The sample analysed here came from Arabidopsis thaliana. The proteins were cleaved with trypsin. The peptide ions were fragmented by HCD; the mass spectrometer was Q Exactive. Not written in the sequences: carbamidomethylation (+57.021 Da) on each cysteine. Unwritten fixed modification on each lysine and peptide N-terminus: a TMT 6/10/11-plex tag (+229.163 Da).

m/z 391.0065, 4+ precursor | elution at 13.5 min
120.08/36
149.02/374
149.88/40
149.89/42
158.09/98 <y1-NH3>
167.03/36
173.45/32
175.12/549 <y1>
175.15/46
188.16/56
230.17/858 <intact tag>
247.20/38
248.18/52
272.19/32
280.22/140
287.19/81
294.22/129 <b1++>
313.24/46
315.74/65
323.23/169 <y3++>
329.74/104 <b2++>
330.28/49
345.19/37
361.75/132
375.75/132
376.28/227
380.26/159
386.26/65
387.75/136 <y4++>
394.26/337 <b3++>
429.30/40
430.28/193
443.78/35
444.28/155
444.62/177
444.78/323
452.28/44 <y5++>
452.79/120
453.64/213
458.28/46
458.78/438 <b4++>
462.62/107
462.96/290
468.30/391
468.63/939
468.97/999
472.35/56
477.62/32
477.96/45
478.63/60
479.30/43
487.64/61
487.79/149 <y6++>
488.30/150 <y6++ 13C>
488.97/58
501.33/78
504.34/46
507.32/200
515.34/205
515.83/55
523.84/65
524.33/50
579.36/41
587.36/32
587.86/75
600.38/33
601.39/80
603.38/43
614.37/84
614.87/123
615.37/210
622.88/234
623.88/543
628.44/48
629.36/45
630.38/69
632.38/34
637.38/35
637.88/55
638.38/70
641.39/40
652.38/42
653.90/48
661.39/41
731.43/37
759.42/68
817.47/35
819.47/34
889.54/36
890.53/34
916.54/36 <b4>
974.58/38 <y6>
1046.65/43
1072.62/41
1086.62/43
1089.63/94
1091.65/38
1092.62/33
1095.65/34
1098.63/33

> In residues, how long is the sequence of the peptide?
A total of 7 residues.

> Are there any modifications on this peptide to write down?
Nope.

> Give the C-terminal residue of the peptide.
Arginine [R].

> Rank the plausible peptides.
KAEELKR [fairly high, 95%]

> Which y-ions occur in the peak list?
y1, y3, y4, y5 and y6.

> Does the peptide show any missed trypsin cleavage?
2, namely after K1 and K6.